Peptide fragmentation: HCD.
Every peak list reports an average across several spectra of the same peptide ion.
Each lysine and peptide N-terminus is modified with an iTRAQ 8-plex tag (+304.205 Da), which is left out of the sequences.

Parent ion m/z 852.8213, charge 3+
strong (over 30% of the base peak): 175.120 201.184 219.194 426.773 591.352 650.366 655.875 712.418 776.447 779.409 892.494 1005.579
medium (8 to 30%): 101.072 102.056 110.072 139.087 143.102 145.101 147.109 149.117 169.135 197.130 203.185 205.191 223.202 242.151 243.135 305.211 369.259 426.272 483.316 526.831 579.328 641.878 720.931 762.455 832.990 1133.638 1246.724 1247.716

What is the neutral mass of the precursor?
It comes to 2555.442 Da, via (m/z − 1.00728) × 3.

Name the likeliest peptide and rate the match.
KDLSEELQILEAGLFSR, probability 0.99

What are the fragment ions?
426.77 b2²⁺
655.88 b6²⁺
776.45 b8²⁺
892.49 y8
712.42 b7²⁺
650.37 y6
779.41 y7
1005.58 y9
175.12 y1
591.35 b5²⁺
1133.64 y10
579.33 y5
369.26 b1²⁺
242.15 int(LQ)
483.32 b3²⁺
101.07 Imm-Q
832.99 b9²⁺
1247.72 y11 M+1
305.21 intact tag
1246.72 y11
102.06 Imm-E
526.83 b4²⁺
243.14 int(EL)

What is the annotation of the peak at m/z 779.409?
The signal at m/z 779.409 is annotated y7: the last 7 residues (EAGLFSR), charge 1+.

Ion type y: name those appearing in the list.
y1, y5, y6, y7, y8, y9, y10 and y11.

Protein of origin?
DNA-directed RNA polymerase subunit beta (rpoB, P0A8V2), residues 958 to 974.

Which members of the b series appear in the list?
b1, b2, b3, b4, b5, b6, b7, b8 and b9.